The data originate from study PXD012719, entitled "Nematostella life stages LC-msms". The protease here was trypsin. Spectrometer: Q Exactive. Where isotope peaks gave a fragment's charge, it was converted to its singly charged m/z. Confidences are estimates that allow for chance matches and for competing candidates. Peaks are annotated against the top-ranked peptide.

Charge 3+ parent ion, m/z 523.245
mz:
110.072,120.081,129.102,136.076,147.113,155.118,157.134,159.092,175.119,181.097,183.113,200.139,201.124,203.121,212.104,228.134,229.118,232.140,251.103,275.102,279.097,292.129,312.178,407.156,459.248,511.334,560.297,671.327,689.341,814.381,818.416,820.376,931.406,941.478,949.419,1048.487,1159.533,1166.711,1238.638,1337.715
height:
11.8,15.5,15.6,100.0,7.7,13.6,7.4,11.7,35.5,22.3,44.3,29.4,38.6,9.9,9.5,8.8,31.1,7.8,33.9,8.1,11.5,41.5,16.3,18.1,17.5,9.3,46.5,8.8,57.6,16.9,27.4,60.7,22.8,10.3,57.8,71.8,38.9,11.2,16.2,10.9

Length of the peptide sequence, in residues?
Residues: 12.

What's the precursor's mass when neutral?
It is 1566.713 Da, since (m/z − 1.00728) × 3 gives that value.

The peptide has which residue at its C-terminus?
R (arginine).

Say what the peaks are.
110.072	imm H
120.081	imm F
136.076	imm Y
175.119	y1+
200.139	QV-CO internal
201.124	a2+
228.134	QV internal
229.118	b2+
251.103	DY-CO internal
279.097	DY internal
292.129	YQ internal
312.178	y2+
407.156	DYQ internal
459.248	y3+
560.297	y4+
671.327	y5-H2O+
689.341	y5+
820.376	y6+
931.406	y7-H2O+
949.419	y7+
1048.487	y8+
1159.533	y9-NH3+

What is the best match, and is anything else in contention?
LDYQVEMETFHR
Estimated confidence: very strong, 99%

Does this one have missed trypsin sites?
No.

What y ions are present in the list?
y1, y2, y3, y4, y5, y6, y7 and y8.

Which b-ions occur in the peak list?
b2.